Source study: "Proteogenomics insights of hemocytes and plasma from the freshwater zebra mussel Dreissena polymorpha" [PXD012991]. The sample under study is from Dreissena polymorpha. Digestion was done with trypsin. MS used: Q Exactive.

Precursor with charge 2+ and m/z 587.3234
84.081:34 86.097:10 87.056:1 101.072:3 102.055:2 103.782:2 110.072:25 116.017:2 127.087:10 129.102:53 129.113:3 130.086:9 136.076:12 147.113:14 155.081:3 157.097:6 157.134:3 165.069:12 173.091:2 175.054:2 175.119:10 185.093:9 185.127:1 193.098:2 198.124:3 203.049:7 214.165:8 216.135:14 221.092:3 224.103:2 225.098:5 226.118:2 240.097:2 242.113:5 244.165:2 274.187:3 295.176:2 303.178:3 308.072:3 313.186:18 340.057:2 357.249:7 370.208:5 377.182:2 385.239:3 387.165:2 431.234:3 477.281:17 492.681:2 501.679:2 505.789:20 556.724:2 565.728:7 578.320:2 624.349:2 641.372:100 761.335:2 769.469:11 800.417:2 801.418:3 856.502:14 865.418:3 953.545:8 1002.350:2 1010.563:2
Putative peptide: YGPSKPLQGAR
P(correct): 99%
Mods: none
Calculated mass: 1172.6302 Da
Mass error: +1.7 ppm
Explained intensity: 64%
Cleavages seen: 8 of 10
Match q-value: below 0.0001
Measured neutral mass: 1172.632 Da
Order not fixed by the main ion series: P6-L7, G9-A10
Peak identities: imm K-NH3 at 84.08, imm L/I at 86.10, imm Q at 101.07, GP-CO internal at 127.09, imm R at 129.11, imm Y at 136.08, GP internal at 155.08, PS-CO internal at 157.10, y1 at 175.12, PS internal at 185.09, a2 at 193.10, SK-H2O internal at 198.12, SK internal at 216.14, b2 at 221.09, GPS-H2O internal at 224.10, GPS internal at 242.11, PSK-H2O internal at 295.18, y3 at 303.18, PSK internal at 313.19, GPSK internal at 370.21, y7^2 at 385.24, b4-H2O at 387.17, y4 at 431.23, y9^2 at 477.28, y10^2 at 505.79, precursor-H2O^2 at 578.32, y6-NH3 at 624.35, y6 at 641.37, y7 at 769.47, y8 at 856.50, y9 at 953.55, y10 at 1010.56